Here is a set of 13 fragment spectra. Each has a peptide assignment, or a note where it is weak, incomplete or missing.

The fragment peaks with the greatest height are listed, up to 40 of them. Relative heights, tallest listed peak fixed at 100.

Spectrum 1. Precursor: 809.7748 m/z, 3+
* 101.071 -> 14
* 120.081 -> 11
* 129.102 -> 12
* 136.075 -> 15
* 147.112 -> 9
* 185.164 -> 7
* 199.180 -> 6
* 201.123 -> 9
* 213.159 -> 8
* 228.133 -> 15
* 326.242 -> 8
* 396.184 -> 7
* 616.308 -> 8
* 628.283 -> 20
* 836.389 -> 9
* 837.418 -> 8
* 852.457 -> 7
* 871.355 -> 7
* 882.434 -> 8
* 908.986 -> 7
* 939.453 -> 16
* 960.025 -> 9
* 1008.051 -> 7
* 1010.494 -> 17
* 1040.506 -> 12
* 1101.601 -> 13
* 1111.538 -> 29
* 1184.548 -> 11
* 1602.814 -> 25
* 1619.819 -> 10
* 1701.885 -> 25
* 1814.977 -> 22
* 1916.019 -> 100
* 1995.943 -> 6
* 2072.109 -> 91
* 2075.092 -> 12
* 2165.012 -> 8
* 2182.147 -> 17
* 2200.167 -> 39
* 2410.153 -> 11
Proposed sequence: LNQGVTLVLDRYAFSGVAFTGAK, 90%
Mass error: +2.8 ppm | Intensity explained: 66% | Source protein: Thymidylate kinase (Dtymk, P97930)
Labelled peaks: 1916.019 is y18; 2072.109 is y20; 2200.167 is y21; 1602.814 is y15; 1701.885 is y16; 1814.977 is y17; 2182.147 is y21-H2O; 228.133 is b2; 136.075 is immonium Y; 101.071 is immonium Q; 129.102 is y1-H2O; 120.081 is immonium F; 201.123 is y2-NH3; 147.112 is y1; 213.159 is internal LV; 326.242 is internal LVL; 1008.051 is y19 2+; 908.986 is b17-NH3 2+; 185.164 is internal LV-CO; 396.184 is b4-NH3

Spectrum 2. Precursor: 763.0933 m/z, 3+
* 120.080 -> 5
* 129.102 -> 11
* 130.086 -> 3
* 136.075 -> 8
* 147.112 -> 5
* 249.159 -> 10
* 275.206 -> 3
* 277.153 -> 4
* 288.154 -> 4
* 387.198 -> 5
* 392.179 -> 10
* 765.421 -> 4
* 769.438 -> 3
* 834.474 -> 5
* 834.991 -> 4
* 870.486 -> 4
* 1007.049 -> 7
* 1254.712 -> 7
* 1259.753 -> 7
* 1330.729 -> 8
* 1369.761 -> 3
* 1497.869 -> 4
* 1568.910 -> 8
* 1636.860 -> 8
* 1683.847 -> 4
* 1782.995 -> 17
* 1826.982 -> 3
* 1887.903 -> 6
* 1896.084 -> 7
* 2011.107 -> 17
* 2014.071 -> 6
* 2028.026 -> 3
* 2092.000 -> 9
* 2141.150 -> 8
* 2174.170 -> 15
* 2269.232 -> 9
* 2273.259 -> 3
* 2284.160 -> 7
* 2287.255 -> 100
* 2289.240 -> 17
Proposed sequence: LYDIDVAKVNTLIRPDGEKK, 99%
Mass error: -0.1 ppm | Intensity explained: 64% | Source protein: Large ribosomal subunit protein uL23 (RPL23A, P62750)
Labelled peaks: 2287.255 is p; 1782.995 is y16; 2011.107 is y18; 2174.170 is y19; 129.102 is y1-H2O; 392.179 is b3; 249.159 is a2; 1568.910 is y14; 136.075 is immonium Y; 2141.150 is b19; 1896.084 is y17; 147.112 is y1; 277.153 is b2; 1497.869 is y13; 275.206 is y2; 1826.982 is b16; 1369.761 is y12; 130.086 is y1-NH3

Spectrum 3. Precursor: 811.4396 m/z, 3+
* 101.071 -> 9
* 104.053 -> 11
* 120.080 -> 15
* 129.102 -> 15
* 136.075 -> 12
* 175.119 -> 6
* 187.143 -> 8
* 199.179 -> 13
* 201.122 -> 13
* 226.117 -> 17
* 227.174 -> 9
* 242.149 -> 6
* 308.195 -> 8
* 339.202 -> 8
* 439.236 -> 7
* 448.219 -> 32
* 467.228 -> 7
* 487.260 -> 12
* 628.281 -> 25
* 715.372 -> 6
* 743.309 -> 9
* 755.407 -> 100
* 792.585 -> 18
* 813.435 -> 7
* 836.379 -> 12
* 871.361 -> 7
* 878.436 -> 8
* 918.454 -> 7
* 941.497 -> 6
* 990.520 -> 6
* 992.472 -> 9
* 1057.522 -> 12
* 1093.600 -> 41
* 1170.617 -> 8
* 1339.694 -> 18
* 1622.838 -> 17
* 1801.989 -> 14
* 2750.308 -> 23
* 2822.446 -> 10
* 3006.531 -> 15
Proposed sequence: QILLGPNTGLSGGMPGALPPLPGKM(ox), 60%
Labelled peaks: 755.407 is y7; 1093.600 is y11; 448.219 is y4; 1339.694 is b14; 226.117 is internal PGA; 104.053 is immonium M; 101.071 is a1; 308.195 is internal LPP; 339.202 is internal PGAL; 242.149 is b2

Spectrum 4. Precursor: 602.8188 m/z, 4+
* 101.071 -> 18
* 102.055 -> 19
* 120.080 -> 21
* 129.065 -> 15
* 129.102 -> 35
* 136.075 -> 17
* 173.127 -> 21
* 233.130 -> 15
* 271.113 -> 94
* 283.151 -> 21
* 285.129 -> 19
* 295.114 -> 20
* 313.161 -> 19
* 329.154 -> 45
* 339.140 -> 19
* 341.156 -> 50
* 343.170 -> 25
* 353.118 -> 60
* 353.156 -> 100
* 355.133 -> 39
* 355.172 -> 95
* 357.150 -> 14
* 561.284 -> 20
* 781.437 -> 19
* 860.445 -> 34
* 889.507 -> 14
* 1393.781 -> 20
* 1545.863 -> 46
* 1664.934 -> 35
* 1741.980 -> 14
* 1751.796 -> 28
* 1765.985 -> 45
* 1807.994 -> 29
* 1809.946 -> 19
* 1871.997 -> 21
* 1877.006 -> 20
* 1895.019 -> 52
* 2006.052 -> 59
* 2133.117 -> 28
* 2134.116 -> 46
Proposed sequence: AGEQQETASLELLKEPPRAANR, 90%
Mass error: +0.2 ppm | Intensity explained: 30% | Source protein: Nuclear mitotic apparatus protein 1 (Numa1, E9Q7G0)
Labelled peaks: 2006.052 is y18-NH3; 1895.019 is y17; 2134.116 is y19-NH3; 1765.985 is y16; 1664.934 is y15; 2133.117 is y19-H2O; 343.170 is y3-NH3; 1877.006 is y17-H2O; 1393.781 is y12; 781.437 is y7; 102.055 is immonium E; 101.071 is a2; 129.065 is b2

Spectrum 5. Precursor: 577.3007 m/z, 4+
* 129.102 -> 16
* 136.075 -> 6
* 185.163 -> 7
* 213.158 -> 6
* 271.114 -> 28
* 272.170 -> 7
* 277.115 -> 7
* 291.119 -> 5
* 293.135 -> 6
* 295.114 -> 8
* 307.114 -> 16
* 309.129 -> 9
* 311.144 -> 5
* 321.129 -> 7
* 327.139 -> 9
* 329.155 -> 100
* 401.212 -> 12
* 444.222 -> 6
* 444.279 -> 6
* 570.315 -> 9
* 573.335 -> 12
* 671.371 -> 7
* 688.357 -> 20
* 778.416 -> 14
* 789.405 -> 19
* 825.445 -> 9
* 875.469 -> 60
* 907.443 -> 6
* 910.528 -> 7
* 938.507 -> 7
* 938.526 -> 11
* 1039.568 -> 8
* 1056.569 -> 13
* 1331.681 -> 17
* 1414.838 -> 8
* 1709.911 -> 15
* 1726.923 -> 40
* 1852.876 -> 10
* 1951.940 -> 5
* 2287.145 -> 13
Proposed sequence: QLIVGVNKM(ox)DSTEPPYSQKR, 60%
Labelled peaks: 875.469 is y7; 778.416 is y6; 1852.876 is y16; 136.075 is immonium Y; 1951.940 is y17

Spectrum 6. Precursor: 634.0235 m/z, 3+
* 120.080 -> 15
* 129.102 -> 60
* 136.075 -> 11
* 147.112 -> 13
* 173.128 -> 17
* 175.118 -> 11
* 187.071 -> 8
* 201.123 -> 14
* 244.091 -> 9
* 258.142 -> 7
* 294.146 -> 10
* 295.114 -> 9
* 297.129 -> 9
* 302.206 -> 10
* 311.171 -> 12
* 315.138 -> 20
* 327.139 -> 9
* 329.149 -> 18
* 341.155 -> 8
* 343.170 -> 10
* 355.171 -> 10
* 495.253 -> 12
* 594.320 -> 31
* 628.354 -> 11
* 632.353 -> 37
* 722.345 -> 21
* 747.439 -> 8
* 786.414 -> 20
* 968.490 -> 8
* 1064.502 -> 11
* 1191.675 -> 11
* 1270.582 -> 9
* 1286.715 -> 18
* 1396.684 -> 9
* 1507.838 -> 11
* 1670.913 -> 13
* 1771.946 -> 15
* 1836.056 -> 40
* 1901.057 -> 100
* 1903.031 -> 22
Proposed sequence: KTVGVEPAADGKGVVVVM(ox)K, 99%
Mass error: -0.7 ppm | Intensity explained: 27% | Source protein: Large ribosomal subunit protein eL28 (Rpl28, P41105)
Labelled peaks: 129.102 is y1-H2O; 786.414 is y16 2+; 1286.715 is y13; 1771.946 is y18; 147.112 is y1; 1670.913 is y17; 1507.838 is b16; 628.354 is p-NH3 3+; 294.146 is y2; 747.439 is y7; 968.490 is b10

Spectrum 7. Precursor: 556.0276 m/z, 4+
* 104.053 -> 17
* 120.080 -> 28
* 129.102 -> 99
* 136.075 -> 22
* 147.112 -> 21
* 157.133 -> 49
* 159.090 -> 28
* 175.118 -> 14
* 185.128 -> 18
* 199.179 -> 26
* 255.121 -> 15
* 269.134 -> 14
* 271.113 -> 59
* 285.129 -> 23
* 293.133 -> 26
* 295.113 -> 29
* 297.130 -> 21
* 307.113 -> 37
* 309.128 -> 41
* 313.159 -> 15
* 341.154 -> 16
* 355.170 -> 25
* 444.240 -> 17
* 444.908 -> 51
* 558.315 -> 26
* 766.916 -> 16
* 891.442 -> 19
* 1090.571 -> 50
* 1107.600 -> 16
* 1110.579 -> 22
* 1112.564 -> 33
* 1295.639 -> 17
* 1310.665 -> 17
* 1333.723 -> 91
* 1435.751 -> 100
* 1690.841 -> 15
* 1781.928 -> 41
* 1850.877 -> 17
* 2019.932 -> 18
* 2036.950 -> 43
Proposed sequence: ALWC(cam)SDDKQILSADDKTVR, 90%
Mass error: -1.4 ppm | Intensity explained: 18% | Source protein: Serine-threonine kinase receptor-associated protein (Strap, Q9Z1Z2)
Labelled peaks: 157.133 is a2; 2036.950 is y17; 159.090 is immonium W; 891.442 is y8; 2019.932 is y17-NH3; 185.128 is b2; 1850.877 is y16; 1690.841 is y15; 175.118 is y1

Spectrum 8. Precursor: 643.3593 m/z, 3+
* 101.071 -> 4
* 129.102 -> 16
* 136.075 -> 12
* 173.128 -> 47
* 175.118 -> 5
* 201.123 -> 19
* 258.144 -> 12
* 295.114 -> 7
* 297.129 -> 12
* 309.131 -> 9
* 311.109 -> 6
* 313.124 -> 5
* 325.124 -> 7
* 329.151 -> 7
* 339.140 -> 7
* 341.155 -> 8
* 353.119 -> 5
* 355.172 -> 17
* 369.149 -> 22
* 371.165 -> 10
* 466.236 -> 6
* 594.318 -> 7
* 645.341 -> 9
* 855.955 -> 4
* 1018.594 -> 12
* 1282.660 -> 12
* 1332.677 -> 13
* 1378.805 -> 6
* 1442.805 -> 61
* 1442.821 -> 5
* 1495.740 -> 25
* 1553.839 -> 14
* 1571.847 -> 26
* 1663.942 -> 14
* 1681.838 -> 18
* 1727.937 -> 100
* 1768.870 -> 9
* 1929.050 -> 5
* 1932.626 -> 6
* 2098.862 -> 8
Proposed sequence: TVGVEPAADGKGVVVVM(ox)KR, 90%
Mass error: -0.0 ppm | Intensity explained: 42% | Source protein: Large ribosomal subunit protein eL28 (Rpl28, P41105)
Labelled peaks: 1727.937 is y17; 173.128 is a2; 1571.847 is y15; 201.123 is b2; 1553.839 is y15-H2O; 1663.942 is y17-CH4SO; 258.144 is b3; 1378.805 is y14-CH4SO; 1442.821 is y14; 175.118 is y1; 855.955 is y17-NH3 2+

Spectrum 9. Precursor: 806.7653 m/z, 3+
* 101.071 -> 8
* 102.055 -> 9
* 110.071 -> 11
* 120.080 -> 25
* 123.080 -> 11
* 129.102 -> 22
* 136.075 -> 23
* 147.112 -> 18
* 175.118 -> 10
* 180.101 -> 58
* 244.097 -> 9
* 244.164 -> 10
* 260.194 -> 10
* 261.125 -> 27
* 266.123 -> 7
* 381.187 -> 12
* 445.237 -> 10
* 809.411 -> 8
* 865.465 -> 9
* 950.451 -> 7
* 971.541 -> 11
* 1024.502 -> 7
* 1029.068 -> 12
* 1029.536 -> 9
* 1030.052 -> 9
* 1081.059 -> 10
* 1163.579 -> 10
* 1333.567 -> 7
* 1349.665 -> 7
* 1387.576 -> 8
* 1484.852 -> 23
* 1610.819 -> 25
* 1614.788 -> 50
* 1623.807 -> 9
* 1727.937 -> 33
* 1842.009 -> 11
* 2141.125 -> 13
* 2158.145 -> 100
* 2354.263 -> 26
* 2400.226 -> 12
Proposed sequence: LM(ox)TDTINEPILLC(cam)RFPVEIK, 90%
Mass error: +1.7 ppm | Intensity explained: 42%
Labelled peaks: 2158.145 is y18; 1727.937 is y14; 261.125 is b2; 120.080 is immonium F; 1484.852 is y12; 129.102 is y1-H2O; 147.112 is y1; 2141.125 is y18-NH3; 971.541 is y16 2+; 260.194 is y2; 102.055 is immonium E

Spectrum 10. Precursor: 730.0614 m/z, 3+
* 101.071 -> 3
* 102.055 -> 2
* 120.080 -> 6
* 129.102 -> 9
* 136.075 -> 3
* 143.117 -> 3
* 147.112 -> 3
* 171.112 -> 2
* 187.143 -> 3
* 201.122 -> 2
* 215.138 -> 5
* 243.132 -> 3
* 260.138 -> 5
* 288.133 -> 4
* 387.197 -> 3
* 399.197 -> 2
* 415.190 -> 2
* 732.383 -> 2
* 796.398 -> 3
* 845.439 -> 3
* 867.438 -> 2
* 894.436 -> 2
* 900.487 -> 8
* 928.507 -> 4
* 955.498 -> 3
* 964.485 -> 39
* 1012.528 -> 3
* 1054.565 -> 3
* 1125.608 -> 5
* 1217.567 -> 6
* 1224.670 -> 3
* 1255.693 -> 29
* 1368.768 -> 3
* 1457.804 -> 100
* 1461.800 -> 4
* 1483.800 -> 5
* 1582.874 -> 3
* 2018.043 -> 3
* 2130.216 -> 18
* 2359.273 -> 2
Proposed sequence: AVGPEITKTDLVPAFQNLM(ox)K, 90%
Mass error: +0.7 ppm | Intensity explained: 30%
Labelled peaks: 964.485 is y8; 129.102 is y1-H2O; 900.487 is y8-CH4SO; 120.080 is immonium F; 1125.608 is b11; 1012.528 is b10; 147.112 is y1; 2018.043 is y18; 1224.670 is b12; 143.117 is a2; 796.398 is y6; 101.071 is immonium Q; 171.112 is b2; 867.438 is y7; 102.055 is immonium E

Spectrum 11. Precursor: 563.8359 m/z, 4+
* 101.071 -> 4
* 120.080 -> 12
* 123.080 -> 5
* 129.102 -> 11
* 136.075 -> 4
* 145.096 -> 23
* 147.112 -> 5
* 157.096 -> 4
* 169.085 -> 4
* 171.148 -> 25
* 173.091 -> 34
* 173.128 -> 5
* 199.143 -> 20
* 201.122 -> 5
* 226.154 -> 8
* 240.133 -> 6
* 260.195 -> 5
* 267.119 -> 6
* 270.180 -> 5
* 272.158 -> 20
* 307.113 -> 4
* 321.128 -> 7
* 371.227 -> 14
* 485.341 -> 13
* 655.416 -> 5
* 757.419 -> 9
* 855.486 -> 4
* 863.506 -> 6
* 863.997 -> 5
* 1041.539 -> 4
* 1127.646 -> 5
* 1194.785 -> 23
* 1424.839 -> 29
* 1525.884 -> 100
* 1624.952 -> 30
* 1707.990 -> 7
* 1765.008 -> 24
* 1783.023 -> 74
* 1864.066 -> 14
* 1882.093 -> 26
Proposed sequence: TAVVVGTVTDDVRILEVPKLK, 99%
Mass error: -0.3 ppm | Intensity explained: 87% | Source protein: Large ribosomal subunit protein eL18 (Rpl18, P35980)
Labelled peaks: 1525.884 is y13; 1783.023 is y16; 173.091 is b2; 1624.952 is y14; 1424.839 is y12; 1882.093 is y17; 171.148 is internal VV-CO; 1765.008 is y16-H2O; 145.096 is a2; 1194.785 is y10; 272.158 is b3; 199.143 is internal VV; 371.227 is b4; 1864.066 is y17-H2O; 485.341 is y4; 129.102 is y1-H2O; 226.154 is internal PK; 1707.990 is y15-H2O; 863.506 is y15 2+; 173.128 is internal TV-CO; 260.195 is y2; 270.180 is internal AVV; 201.122 is internal TV; 655.416 is y11 2+; 147.112 is y1; 157.096 is internal VG

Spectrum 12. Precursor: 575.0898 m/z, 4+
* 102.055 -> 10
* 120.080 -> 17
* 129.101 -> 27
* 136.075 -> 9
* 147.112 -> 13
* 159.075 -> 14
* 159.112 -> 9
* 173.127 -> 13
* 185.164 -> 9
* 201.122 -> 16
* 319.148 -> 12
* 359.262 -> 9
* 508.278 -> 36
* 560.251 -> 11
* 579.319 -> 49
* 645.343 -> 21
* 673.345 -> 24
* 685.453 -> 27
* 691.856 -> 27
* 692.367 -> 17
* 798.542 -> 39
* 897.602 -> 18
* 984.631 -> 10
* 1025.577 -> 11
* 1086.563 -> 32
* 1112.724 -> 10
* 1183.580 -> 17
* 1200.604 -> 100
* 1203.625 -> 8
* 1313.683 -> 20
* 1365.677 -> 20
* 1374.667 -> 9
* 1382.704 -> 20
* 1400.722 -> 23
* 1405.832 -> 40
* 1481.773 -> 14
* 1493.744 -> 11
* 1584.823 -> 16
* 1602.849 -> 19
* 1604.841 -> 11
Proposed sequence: KSVRGC(cam)IVDANLSVLNLVIVK, 90%
Mass error: +0.0 ppm | Intensity explained: 52%
Labelled peaks: 1200.604 is b11; 798.542 is y7; 1086.563 is b10; 691.856 is b13-H2O 2+; 129.101 is y1-H2O; 685.453 is y6; 1400.722 is b13; 1382.704 is b13-H2O; 1313.683 is b12; 897.602 is y8; 1183.580 is b11-NH3; 201.122 is internal LS; 1481.773 is b14-H2O; 147.112 is y1; 173.127 is internal LS-CO; 984.631 is y9; 359.262 is y3

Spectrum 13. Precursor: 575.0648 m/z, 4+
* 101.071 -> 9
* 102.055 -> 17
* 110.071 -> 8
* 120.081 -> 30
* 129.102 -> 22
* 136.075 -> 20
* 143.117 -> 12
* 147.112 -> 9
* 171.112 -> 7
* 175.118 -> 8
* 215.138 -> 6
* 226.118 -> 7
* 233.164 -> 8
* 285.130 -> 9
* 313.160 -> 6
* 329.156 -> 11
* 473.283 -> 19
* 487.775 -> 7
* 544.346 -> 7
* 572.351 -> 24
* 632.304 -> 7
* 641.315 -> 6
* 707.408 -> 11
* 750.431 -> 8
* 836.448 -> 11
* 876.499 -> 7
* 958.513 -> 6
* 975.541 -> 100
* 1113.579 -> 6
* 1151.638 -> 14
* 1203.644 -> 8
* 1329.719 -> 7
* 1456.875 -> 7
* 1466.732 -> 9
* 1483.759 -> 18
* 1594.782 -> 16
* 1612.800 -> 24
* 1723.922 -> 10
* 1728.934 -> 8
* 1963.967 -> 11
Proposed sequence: QKNIKHSGNITFDEIVNIAR, 90%
Mass error: +0.6 ppm | Intensity explained: 35%
Labelled peaks: 120.081 is b2-H2O 2+; 572.351 is y5; 1612.800 is b14; 473.283 is y4; 1483.759 is b13; 102.055 is immonium E; 1594.782 is b14-H2O; 101.071 is a1; 1466.732 is b13-NH3; 1203.644 is b11-H2O; 175.118 is y1; 110.071 is immonium H

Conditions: The study covers Homo sapiens and Mus musculus. Protease: trypsin. The peak lists were processed by MaxQuant, which moves fragments of known charge to their 1+ m/z.